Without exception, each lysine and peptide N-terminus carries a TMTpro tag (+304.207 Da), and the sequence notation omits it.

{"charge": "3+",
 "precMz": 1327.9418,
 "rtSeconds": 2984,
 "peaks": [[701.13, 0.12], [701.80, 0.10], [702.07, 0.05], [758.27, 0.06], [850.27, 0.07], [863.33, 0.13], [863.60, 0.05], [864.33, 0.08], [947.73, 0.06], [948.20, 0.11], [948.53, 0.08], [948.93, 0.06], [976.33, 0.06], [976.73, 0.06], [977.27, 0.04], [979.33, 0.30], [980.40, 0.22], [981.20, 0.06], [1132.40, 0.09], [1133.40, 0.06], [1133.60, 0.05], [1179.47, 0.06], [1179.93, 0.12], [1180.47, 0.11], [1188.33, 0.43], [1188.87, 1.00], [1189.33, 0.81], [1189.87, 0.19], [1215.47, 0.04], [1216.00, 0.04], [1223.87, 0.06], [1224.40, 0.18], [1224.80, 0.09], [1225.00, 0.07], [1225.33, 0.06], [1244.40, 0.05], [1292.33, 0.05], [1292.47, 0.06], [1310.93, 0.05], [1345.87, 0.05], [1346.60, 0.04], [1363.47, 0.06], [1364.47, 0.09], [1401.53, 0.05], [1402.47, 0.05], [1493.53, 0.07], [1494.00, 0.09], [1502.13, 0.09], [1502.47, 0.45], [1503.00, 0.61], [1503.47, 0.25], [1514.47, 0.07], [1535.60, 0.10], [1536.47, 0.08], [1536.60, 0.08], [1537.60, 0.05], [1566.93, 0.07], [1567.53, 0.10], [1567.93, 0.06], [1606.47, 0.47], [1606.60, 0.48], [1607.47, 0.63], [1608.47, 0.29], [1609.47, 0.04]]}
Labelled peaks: 701.13 y11^2; 850.27 b7; 863.33 y5; 948.20 y16^2; 976.33 y17^2; 979.33 b8; 980.40 b8+i; 1132.40 y8; 1133.40 y8+i; 1179.47 y21-H2O^2; 1188.87 y21^2; 1224.40 y22^2; 1292.47 b11; 1363.47 b12; 1401.53 y11; 1402.47 b13-H2O; 1502.13 y28^2; 1503.00 b30^2; 1535.60 b14; 1536.47 b14+i; 1606.60 b15
Match: GGGGDMAEPSEAGDAPPDDGPPGELGPDGPDGPEEK
Est. probability: 90%
Formula: C154[13C]14H255N39[15N]4O66S
Calculated monoisotopic mass: 3980.7991 Da
Mass error: +1.1 ppm
Intensity explained: 41%
Protein: U1 small nuclear ribonucleoprotein 70 kDa (SNRNP70, P08621)
Location: 311-346
Species: Homo sapiens
Measured neutral mass: 3980.804 Da
Order not shown by the fragments: G1-A7, P9-E11, G13-D14, P16-D19, P21-L25, G26-D28, G29-P30, G32-K36

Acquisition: The sample derives from Homo sapiens. Experimental condition: material: pluripotent stem cell chromatin; extract: anti-PCGF3+5 chromatin immunoprecipitation (RIME). The digest was prepared with trypsin. Fragmentation was carried out by CID, with Orbitrap Fusion Lumos as the instrument. Fragment masses are of low resolution, good to about 0.5 m/z.